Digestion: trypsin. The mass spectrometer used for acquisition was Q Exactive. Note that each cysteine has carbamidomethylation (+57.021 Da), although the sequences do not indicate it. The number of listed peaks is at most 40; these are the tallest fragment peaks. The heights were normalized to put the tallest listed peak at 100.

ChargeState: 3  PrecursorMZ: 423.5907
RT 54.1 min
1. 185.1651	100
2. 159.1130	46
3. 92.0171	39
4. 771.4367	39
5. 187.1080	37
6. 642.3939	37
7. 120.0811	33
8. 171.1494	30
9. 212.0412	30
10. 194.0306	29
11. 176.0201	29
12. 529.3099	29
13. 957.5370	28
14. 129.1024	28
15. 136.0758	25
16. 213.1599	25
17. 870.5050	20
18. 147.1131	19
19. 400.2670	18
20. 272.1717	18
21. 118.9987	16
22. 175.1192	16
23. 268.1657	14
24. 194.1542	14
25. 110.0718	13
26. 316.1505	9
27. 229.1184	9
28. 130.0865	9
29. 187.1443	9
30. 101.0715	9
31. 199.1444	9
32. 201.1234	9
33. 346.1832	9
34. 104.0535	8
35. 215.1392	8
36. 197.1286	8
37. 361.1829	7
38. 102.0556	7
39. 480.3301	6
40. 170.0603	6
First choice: IVVSVELEKPR
Estimated probability: 99%
Mods: none
Calculated monoisotopic mass: 1267.7500 Da
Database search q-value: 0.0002
Precursor neutral mass: 1267.750 Da
What each peak is:
| m/z | ion |
|---|---|
| 102.0556 | immonium E |
| 175.1192 | y1 |
| 185.1651 | a2 |
| 213.1599 | b2 |
| 272.1717 | y2 |
| 316.1505 | SVE internal |
| 400.2670 | y3 |
| 529.3099 | y4 |
| 642.3939 | y5 |
| 771.4367 | y6 |
| 870.5050 | y7 |
| 957.5370 | y8 |